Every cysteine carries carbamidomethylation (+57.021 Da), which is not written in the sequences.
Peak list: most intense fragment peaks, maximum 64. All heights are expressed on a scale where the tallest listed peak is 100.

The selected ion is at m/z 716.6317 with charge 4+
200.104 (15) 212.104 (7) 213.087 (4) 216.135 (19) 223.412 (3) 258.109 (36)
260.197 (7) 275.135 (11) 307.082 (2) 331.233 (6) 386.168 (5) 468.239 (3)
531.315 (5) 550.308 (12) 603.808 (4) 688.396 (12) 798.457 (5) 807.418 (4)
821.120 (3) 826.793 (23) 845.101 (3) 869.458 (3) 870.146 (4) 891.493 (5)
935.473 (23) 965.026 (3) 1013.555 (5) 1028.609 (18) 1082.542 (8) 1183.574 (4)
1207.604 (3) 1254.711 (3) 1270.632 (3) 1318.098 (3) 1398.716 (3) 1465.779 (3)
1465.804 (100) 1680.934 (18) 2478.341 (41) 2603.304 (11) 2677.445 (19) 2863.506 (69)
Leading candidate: DAAQPRPAQFTSKPNPEIRIDAEAIK
Match confidence: confident
Not ruled out: none
Matched intensity: 85%; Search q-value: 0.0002; Protein: Putative Rhodanese-related sulfurtransferase (NVIE_000310, A0A060HBQ7); Protein positions: 124-149; Precursor neutral mass: 2862.498 Da; Residues the ladder does not order: D1-A2, P5-A8, P14-N15, P16-E17, I18-D21, A22-E23, I25-K26
Ion assignments: 1465.80 (y13) | 2863.51 (prec) | 2478.34 (y22) | 258.11 (b3) | 935.47 (b9) | 826.79 (y22+++) | 2677.45 (y24) | 216.14 (int. SK) | 1028.61 (y9) | 1680.93 (y15) | 200.10 (int. AQ) | 550.31 (int. PRPAQ) | 1082.54 (b10) | 212.10 (int. PN) | 260.20 (y2) | 331.23 (y3) | 891.49 (y16++) | 531.32 (y5) | 386.17 (b4) | 807.42 (b8) | 468.24 (b9++) | 1254.71 (y11) | 1270.63 (b12) | 1398.72 (b13) | 965.03 (y17++) | 845.10 (b23+++)

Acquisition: Source species: Nitrososphaera viennensis EN76. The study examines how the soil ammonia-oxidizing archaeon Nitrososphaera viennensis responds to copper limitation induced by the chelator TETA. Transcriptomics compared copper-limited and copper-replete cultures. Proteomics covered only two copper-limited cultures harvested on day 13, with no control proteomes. Conditions of this sample: strain: EN76; material: cells; treatment: copper limitation (TETA chelator); time: 13 days; extract: TRIzol protein extract. Enzyme: trypsin. MS/MS acquired on Q Exactive Plus. Where isotope peaks gave a fragment's charge, it was converted to its singly charged m/z.